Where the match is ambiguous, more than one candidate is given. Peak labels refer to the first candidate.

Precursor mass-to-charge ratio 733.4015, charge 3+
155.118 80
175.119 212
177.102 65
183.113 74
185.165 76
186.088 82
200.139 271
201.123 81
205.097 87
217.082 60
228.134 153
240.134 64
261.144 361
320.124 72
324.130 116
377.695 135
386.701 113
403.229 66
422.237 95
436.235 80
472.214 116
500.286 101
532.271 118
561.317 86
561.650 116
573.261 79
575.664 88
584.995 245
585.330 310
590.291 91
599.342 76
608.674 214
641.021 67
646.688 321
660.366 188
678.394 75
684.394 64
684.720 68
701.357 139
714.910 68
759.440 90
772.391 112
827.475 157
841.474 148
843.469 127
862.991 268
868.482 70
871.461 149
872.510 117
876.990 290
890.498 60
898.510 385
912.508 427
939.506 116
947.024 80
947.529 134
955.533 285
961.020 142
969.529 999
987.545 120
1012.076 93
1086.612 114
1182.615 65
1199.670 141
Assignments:
y(2): 261.14
b(7)-H2O^2: 377.70
b(7)^2: 386.70
b(8)^2: 436.24
b(4): 472.21
b(9)^2: 500.29
b(5): 573.26
b(12)^2: 678.39
b(6): 701.36
b(7): 772.39
b(16)^2: 841.47
a(8): 843.47
b(17)-NH3^2: 868.48
b(8): 871.46
b(17)^2: 876.99
b(18)^2: 912.51
b(19)-NH3^2: 961.02
b(19)^2: 969.53
y(12)-NH3: 1182.62
b(11): 1199.67
Peptide: REGETKAVKTVRTPGAAANLE
Chance of being right: 99%
Other possibilities: -
Theoretical neutral mass: 2197.1815 Da
Protein: Alpha-1B-glycoprotein (A1BG, P04217)
Organism: Homo sapiens
Order not fixed by the main ion series: R1-E4, T10-V11, T13-A16, L20-E21

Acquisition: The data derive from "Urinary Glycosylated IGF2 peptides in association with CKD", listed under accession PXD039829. Sample origin: Homo sapiens. Sample conditions: material: urine; method: CE-MS/MS, Orbitrap Velos, positive mode, HCD. Take into account that no protease digestion was applied to these peptides.